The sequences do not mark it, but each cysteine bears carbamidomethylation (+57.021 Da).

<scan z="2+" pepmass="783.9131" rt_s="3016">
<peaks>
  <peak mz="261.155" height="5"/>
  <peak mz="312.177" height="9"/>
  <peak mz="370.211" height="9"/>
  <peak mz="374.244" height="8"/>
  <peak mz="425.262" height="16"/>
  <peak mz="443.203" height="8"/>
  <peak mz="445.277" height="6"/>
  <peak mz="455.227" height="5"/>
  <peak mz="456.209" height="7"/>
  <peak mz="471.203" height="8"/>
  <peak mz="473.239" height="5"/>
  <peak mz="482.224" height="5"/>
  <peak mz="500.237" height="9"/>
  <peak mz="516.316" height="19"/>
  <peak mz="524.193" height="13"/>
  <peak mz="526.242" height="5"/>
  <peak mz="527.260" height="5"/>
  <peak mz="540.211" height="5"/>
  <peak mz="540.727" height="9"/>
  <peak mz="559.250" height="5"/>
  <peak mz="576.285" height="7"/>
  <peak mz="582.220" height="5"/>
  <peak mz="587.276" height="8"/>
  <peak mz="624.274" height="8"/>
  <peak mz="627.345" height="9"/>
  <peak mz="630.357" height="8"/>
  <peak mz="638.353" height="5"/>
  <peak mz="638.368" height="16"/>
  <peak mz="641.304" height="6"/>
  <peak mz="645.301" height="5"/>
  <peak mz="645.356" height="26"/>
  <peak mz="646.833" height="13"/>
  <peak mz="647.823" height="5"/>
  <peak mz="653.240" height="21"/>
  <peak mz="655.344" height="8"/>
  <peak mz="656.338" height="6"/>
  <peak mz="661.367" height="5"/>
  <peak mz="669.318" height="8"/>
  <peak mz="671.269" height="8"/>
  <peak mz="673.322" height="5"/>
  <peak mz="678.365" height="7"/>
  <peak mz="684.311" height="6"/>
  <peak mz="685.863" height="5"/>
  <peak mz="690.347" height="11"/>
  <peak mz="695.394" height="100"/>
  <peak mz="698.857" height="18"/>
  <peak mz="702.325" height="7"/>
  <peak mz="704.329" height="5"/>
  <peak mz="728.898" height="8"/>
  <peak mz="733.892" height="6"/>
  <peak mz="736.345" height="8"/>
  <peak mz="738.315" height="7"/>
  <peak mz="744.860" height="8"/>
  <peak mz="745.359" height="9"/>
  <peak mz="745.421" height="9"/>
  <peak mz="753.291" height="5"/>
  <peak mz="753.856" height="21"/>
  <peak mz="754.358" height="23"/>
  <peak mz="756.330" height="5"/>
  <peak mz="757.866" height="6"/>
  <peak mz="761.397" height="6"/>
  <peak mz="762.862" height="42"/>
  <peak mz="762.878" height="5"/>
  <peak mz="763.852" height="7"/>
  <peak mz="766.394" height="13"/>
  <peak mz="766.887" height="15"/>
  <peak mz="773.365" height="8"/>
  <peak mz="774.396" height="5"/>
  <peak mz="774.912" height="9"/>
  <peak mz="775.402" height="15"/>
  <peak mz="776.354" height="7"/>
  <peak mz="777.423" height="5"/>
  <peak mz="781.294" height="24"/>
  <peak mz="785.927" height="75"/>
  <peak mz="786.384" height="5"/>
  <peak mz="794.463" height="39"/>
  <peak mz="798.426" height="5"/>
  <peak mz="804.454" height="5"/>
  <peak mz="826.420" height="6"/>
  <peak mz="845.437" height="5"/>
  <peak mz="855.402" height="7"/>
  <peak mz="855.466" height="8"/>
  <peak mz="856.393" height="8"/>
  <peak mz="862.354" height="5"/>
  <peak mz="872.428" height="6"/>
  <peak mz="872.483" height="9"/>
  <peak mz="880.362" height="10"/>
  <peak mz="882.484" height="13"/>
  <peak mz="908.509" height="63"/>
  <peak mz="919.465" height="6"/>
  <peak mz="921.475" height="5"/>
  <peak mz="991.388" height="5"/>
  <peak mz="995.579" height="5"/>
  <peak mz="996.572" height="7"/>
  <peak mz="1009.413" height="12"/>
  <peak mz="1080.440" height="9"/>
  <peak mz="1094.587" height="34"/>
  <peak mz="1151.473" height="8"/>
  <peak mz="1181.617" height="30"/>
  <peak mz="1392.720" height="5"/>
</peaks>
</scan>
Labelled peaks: 312.177 (y2), 425.262 (y3), 638.368 (y5), 695.394 (y6), 794.463 (y7), 908.509 (y8), 1094.587 (y9), 1181.617 (y10), 655.344 (y11++), 698.857 (y12++), 473.239 (b5), 773.365 (b7), 872.428 (b8), 1392.720 (b13), 678.365 (y6-NH3), 646.833 (y11-NH3++), 690.347 (y12-NH3++), 455.227 (b5-H2O), 456.209 (b5-NH3), 641.304 (b6-H2O), 756.330 (b7-NH3), 855.402 (b8-NH3), 745.359 (a7), 774.912 (parent-H2O++), 775.402 (parent-NH3++), 370.211 (int(VGNV))
Candidates:
1. GLSQSWNVGNVLHR 0.99
Modified residues: none | Chemical formula: C68H107N23O20 | Theoretical neutral mass: 1565.8063 Da | Explained intensity: 39% | Cleavages seen: 11 of 13

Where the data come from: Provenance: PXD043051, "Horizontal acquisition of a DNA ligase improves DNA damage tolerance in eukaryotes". Sample organism: Adineta vaga. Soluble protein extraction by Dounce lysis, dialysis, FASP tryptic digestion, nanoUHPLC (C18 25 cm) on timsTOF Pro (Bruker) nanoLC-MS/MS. The sample: material: whole animal soluble protein extract. The peptides result from digestion with trypsin. Measured on timsTOF Pro.